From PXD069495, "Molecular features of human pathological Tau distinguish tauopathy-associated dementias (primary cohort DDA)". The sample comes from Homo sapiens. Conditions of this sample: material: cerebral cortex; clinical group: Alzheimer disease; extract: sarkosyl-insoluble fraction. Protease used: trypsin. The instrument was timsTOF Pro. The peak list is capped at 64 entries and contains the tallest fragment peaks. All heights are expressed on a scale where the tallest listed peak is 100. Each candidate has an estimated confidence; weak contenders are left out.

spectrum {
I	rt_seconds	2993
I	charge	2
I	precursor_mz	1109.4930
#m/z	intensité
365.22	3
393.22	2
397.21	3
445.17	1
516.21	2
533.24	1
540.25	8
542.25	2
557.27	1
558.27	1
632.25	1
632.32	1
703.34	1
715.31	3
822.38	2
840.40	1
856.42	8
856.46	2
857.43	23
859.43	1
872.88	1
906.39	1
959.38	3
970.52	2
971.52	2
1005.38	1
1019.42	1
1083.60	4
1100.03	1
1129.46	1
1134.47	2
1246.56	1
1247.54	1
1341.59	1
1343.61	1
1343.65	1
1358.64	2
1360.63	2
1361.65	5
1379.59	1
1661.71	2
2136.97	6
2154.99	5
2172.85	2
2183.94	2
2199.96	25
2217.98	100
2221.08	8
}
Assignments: 397.21 (y3+), 540.25 (b5-NH3+), 557.27 (b5+), 715.31 (y6+), 822.38 (b8-NH3+), 959.38 (y8+), 1379.59 (y12+), 1661.71 (y15+), 2217.98 (p+)
First choice: QPAIM[Oxidation]PGQSYGLEDGSC[Propionamide]SYK
Assignment confidence: good
Cleavages seen: 5 of 19 | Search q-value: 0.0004 | Protein match: Heterogeneous nuclear ribonucleoprotein L (HNRNPL, P14866) | Protein positions: 456-475 | Protein's organism: Homo sapiens | Measured neutral mass: 2216.971 Da | Order taken from the database: Q1-M5, P6-Q8, S9-L12, E13-D14, G15-C17, S18-K20